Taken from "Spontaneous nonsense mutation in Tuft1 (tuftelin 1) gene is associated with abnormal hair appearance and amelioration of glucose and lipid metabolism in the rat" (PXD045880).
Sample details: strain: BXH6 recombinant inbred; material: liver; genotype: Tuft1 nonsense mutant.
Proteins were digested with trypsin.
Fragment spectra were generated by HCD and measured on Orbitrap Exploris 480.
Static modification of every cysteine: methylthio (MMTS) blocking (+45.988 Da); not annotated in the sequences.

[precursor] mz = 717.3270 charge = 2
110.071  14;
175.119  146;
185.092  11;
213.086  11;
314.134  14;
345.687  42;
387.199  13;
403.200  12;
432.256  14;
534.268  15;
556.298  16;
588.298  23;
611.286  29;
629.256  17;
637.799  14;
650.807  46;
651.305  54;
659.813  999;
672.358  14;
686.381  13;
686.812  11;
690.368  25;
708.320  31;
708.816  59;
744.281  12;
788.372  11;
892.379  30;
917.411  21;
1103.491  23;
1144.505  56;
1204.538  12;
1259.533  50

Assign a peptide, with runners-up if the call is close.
{"DPTWEDRFPDR": "99%"}

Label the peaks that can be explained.
175.119 = y1+ | 185.092 = a2+ | 213.086 = b2+ | 314.134 = b3+ | 345.687 = y5++ | 387.199 = y3+ | 403.200 = y6++ | 534.268 = y4+ | 611.286 = y9++ | 629.256 = b5+ | 650.807 = y10-H2O++ | 651.305 = y10-NH3++ | 659.813 = y10++ | 672.358 = y5-H2O+ | 690.368 = y5+ | 708.320 = prec-H2O++ | 708.816 = prec-NH3++ | 744.281 = b6+ | 788.372 = y6-NH3+ | 917.411 = y7-NH3+ | 1103.491 = y8-NH3+ | 1144.505 = b9+ | 1204.538 = y9-NH3+ | 1259.533 = b10+

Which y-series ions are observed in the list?
y1, y3, y4, y5, y6, y9 and y10.

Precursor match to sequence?
Calc. m/z 717.3258, error +1.6 ppm.

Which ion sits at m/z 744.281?
The peak at m/z 744.281 is b6+: the first 6 residues (DPTWED), charge 1+.

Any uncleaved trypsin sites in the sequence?
No cut occurred after R7, so the count is 1.